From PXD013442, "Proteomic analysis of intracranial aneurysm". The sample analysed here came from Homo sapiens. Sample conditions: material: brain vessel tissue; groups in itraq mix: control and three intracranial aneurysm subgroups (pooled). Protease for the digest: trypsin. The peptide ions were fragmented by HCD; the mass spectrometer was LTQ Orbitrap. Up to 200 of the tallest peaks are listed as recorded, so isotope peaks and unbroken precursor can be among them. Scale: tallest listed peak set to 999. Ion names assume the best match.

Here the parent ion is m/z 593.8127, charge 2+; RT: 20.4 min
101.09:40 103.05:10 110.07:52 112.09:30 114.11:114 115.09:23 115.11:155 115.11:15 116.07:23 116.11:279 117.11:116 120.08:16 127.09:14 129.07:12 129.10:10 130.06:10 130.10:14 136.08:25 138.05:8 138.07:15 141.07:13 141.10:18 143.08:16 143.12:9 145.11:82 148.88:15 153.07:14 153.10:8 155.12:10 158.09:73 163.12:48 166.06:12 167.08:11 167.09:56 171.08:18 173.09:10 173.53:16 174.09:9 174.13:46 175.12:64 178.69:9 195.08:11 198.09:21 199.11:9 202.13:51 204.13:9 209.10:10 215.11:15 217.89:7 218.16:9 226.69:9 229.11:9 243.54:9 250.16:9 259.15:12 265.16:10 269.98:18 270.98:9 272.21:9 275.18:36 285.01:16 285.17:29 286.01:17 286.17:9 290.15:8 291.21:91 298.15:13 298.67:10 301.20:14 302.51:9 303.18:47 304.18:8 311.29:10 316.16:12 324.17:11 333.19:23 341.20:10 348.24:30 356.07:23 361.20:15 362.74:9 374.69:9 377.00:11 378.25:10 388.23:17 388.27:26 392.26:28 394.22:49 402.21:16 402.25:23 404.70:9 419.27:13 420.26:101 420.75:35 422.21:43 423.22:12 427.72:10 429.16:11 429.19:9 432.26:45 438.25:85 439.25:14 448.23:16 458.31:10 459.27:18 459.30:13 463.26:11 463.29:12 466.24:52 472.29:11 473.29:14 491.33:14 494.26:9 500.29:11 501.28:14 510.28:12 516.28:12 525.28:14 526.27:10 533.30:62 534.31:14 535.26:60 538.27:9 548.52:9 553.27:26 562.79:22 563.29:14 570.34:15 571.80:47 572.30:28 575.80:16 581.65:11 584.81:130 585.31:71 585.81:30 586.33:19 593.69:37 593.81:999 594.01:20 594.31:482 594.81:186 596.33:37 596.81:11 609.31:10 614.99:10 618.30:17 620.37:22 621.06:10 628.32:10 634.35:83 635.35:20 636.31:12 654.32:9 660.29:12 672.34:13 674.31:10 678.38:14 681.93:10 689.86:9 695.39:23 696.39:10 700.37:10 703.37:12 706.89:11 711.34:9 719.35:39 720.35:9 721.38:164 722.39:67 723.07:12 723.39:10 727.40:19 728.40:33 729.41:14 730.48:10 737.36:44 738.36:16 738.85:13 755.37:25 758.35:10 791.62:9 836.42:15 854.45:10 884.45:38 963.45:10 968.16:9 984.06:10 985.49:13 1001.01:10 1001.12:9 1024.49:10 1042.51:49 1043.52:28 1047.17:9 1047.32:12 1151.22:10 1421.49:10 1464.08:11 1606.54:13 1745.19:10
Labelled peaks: 112.09 imm R-NH3, 114.11 reporter ion, 115.11 reporter ion, 115.11 reporter ion, 116.11 reporter ion, 117.11 reporter ion, 136.08 imm Y, 145.11 intact tag, 158.09 y1-NH3, 174.13 a1, 175.12 y1, 202.13 b1, 215.11 y2-NH3, 275.18 a2, 285.17 b2-H2O, 286.17 b2-H2O iso1, 303.18 b2, 304.18 b2 iso1, 316.16 y3-NH3, 333.19 y3, 361.20 y7²⁺, 432.26 y4, 438.25 a3, 439.25 a3 iso1, 448.23 b3-H2O, 466.24 b3, 516.28 y5-NH3, 525.28 a4, 533.30 y5, 534.31 y5 iso1, 535.26 b4-H2O, 553.27 b4, 584.81 parent-H2O²⁺, 585.31 parent-H2O²⁺ iso1, 585.81 parent-H2O²⁺ iso2, 593.81 parent²⁺, 594.31 parent²⁺ iso1, 594.81 parent²⁺ iso2, 634.35 y6, 635.35 y6 iso1, 636.31 b5-H2O, 654.32 b5, 703.37 y7-H2O, 721.38 y7, 722.39 y7 iso1, 723.39 y7 iso2, 737.36 b6-H2O, 738.36 b6-H2O iso1, 755.37 b6, 836.42 b7-H2O, 854.45 b7, 884.45 y8, 985.49 y9
Likeliest peptide: [+144.1021]-GTYSTTVTGR [99%]
Elemental formula: C47[13C]3H83N14[15N]O18; Calculated mass: 1185.6112 Da; Precursor error: -0.3 ppm; Bonds covered: 8 of 9; Protein: Apolipoprotein(a) (LPA, P08519); Protein's organism: Homo sapiens; Observed mass: 1185.611 Da